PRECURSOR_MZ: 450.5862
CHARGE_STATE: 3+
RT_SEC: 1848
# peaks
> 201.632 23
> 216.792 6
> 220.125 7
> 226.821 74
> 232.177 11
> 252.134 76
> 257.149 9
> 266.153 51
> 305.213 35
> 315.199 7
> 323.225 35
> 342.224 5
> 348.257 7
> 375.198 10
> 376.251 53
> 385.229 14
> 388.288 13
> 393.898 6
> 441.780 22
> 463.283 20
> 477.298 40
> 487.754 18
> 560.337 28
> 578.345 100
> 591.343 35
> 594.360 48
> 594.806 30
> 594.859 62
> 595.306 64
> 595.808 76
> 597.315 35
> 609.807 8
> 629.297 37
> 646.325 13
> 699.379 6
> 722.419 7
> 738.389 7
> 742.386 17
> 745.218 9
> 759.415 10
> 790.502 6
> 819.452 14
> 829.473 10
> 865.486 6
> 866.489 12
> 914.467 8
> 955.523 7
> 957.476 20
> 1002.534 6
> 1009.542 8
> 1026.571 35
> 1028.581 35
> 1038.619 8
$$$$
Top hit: [TMTpro]-ASQLDEARR
Chance of being right: 0.99
Modified residues: a TMTpro tag on the N-terminus | Monoisotopic mass: 1348.7384 Da | Precursor error: -1.2 ppm
Assignments:
201.63 y3^2
257.15 y4-H2O^2
266.15 y4^2
305.21 intact tag
348.26 a1
376.25 b1
385.23 y3-NH3
463.28 b2
487.75 y8^2
591.34 b3
629.30 y5-NH3
646.33 y5
742.39 y6-NH3
759.42 y6
819.45 b5
957.48 y8-NH3

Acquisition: Digestion enzyme: trypsin. Measurements were performed with Orbitrap Fusion Lumos as the instrument.